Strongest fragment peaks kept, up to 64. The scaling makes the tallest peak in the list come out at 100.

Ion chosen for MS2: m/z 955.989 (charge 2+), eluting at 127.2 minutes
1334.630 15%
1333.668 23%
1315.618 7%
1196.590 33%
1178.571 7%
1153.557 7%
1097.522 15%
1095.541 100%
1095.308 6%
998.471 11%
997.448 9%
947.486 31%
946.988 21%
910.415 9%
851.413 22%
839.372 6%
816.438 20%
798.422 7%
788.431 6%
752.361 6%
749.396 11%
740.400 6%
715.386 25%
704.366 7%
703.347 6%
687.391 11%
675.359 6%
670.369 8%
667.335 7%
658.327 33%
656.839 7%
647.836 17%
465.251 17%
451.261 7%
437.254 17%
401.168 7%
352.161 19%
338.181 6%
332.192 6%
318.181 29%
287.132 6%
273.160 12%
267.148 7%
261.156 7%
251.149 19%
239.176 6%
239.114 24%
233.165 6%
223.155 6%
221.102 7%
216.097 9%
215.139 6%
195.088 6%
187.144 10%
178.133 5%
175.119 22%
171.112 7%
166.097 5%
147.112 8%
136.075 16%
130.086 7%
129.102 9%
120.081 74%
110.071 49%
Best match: LGFFLHTPFPSSEIYR
Certainty: confident, 99%
Other candidates: nothing close
Chemical formula: C93H131N21O23
Calculated mass: 1909.9727 Da
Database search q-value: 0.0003
Protein match: Trehalose-6-phosphate synthase (DASC09_042690, A0AAV5QR85)
Location: 167-182
Measured neutral mass: 1909.963 Da
Stretches of unproven order: L1-G2, P8-F9, P10-S11, S12-E13
Assigned peaks:
ion	m/z
y1	175.119
y2	338.181
y3	451.261
y5	667.335
y7	851.413
y9	1095.541
y10	1196.590
y11	1333.668
b2	171.112
b3	318.181
b4	465.251
b6	715.386
b7	816.438
y10-H2O	1178.571
y11-H2O	1315.618
y11-H2O++	658.327
b7-H2O	798.422
a4	437.254
a6	687.391
parent-H2O++	946.988
parent-NH3++	947.486
internal HT-H2O	221.102
internal LH-CO	223.155
internal HT	239.114
internal LH	251.149
internal GFF	352.161
internal PSSE	401.168
immonium H	110.071
immonium F	120.081
immonium Y	136.075

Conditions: Taxon: Saccharomycopsis capsularis. Sample details: strain: CBS7262; material: cells; time: vegetative growth, 3 days; medium: YPD agar. The enzyme used for digestion was trypsin. These are HCD spectra acquired on Q Exactive.